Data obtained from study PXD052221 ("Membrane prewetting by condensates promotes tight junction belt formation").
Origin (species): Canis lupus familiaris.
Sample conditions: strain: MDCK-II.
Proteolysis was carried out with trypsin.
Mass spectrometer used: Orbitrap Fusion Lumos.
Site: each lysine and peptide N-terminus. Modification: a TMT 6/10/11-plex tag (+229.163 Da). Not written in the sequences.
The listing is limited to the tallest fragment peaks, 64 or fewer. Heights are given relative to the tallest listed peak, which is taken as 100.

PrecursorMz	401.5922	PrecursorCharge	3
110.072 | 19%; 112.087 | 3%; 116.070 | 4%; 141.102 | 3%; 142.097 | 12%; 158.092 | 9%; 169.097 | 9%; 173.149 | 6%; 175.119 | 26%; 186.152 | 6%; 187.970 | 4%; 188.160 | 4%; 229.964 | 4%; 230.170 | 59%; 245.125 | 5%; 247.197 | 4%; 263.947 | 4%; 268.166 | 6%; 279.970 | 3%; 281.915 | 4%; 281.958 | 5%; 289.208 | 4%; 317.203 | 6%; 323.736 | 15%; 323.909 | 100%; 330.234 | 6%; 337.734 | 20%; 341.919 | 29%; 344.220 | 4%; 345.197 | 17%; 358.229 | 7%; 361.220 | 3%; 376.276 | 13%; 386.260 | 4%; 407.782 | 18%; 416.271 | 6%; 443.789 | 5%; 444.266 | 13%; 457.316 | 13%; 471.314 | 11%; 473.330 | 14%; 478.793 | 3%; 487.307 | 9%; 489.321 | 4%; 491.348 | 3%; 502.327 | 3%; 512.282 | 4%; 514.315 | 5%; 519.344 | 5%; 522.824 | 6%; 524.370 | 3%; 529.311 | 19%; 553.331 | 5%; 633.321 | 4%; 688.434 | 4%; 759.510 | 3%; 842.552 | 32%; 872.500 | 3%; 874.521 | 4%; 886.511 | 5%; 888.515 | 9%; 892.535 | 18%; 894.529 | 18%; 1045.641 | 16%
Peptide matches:
1) SKPAVSR (prob. 0.99)
Modified residues: only the fixed ones | Error: -0.1 ppm | Cleavages seen: 6 of 6 | Protein match: DLG associated protein 4 (DLGAP4, A0A8C0SB63) | Position in protein: 935-941 | Observed mass: 1201.755 Da | Order taken from the database: none
Peaks accounted for:
175.119 y1
361.220 y3
529.311 y5
443.789 y6++
317.203 b1
337.734 b2++
386.260 b3++
842.552 b4
471.314 b5++
158.092 y1-NH3
245.125 y2-NH3
512.282 y5-NH3
289.208 a1
268.166 internal-PAV
112.087 Imm-R-NH3
230.170 whole tag